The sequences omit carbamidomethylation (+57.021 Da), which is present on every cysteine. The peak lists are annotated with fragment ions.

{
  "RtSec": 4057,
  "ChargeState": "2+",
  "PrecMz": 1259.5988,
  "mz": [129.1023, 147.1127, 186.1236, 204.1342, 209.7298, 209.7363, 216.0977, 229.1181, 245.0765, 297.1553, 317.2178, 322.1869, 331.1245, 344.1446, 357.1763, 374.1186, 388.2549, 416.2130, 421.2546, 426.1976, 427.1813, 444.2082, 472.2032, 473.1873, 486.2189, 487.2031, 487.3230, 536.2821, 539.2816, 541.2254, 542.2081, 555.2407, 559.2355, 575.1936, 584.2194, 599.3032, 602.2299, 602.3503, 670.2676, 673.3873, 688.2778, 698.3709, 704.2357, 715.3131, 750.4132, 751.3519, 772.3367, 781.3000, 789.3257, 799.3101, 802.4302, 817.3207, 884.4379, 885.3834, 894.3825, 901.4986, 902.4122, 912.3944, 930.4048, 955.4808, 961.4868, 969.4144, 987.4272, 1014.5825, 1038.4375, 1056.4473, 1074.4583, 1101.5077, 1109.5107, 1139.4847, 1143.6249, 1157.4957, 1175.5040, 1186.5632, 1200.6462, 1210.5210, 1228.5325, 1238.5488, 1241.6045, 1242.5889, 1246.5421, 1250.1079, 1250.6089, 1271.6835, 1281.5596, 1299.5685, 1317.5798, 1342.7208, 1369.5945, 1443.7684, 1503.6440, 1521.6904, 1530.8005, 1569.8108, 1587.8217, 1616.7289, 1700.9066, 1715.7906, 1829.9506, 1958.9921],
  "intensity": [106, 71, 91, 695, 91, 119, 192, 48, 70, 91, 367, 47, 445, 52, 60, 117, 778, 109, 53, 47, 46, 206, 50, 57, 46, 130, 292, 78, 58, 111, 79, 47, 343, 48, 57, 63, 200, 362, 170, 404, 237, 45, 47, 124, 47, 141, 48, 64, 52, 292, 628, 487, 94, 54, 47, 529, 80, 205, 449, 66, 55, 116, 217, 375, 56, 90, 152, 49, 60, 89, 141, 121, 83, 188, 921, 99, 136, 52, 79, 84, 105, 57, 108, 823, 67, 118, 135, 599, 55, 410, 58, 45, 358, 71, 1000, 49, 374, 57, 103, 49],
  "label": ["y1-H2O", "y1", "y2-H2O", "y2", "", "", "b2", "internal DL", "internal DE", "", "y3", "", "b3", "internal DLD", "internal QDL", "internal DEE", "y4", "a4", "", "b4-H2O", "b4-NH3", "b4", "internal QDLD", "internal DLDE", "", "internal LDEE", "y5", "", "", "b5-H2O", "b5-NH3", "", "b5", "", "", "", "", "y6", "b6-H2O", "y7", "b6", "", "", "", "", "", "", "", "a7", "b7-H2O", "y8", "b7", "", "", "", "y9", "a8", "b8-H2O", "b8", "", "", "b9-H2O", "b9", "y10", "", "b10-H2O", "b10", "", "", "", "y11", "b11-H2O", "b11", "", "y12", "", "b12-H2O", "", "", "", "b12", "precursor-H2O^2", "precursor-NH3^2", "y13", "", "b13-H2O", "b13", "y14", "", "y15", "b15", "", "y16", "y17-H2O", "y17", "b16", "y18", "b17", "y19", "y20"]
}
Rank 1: SQDLDEELGSTAAGEIVEADVAIGK as its M+1 isotope
Certainty: 90%
Mods: none | Calculated monoisotopic mass: 2516.2130 Da | Share of listed intensity explained: 85% | Bond coverage: 23 of 24 | Source protein: Bromodomain-containing protein 8 (BRD8, Q9H0E9) | Neutral mass: 2517.183 Da (M+1 peak) | Order not fixed by the main ion series: S1-Q2

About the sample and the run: The sample is from Homo sapiens. Conditions of this sample: strain: U2OS; material: cells; extract: SUMO-modified peptides enriched; method: Q Exactive HF, fractionated; fraction: fraction 2. Enzymatic digestion was performed using trypsin. The spectra were recorded with HCD fragmentation.